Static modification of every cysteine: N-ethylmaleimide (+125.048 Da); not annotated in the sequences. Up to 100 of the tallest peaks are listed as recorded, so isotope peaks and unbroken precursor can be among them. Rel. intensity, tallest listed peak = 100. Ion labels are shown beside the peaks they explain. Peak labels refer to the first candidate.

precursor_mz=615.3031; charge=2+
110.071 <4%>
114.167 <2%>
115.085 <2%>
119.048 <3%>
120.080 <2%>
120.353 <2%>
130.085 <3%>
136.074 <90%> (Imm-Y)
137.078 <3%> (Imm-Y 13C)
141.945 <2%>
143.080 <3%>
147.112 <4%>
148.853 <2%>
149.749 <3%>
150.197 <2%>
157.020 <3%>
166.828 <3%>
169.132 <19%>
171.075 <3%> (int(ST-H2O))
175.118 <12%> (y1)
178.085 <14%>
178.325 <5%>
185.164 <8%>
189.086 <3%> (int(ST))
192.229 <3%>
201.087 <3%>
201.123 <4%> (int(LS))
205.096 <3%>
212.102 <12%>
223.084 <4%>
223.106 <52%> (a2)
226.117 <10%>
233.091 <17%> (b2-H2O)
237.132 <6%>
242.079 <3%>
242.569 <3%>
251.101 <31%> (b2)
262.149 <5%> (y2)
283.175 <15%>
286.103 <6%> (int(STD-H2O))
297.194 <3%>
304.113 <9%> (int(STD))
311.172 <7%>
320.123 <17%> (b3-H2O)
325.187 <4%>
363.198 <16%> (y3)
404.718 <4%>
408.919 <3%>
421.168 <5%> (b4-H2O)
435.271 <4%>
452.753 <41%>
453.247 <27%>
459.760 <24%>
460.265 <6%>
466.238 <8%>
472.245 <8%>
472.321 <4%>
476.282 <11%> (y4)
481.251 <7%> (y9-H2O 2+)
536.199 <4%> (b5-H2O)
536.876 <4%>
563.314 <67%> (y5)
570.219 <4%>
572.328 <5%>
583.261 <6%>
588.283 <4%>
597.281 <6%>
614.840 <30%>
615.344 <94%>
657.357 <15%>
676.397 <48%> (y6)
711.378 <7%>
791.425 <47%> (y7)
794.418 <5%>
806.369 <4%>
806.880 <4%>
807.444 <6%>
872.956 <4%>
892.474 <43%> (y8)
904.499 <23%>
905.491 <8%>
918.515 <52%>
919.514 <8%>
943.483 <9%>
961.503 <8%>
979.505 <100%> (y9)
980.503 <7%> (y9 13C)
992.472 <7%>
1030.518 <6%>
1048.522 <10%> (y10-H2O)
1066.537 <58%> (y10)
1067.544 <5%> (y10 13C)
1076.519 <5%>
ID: YSSTDLSLTSR
Posterior probability: 99%
Bond coverage: 10 of 10; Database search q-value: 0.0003; Precursor neutral mass: 1228.592 Da

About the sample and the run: Species in the dataset: Yarrowia lipolytica and Rhodotorula toruloides. Sample conditions: strain: IFO0880; material: cells; method: label-free data-dependent acquisition, Orbitrap Fusion Lumos. Peptides were generated by digestion with trypsin. Peptides were fragmented with HCD.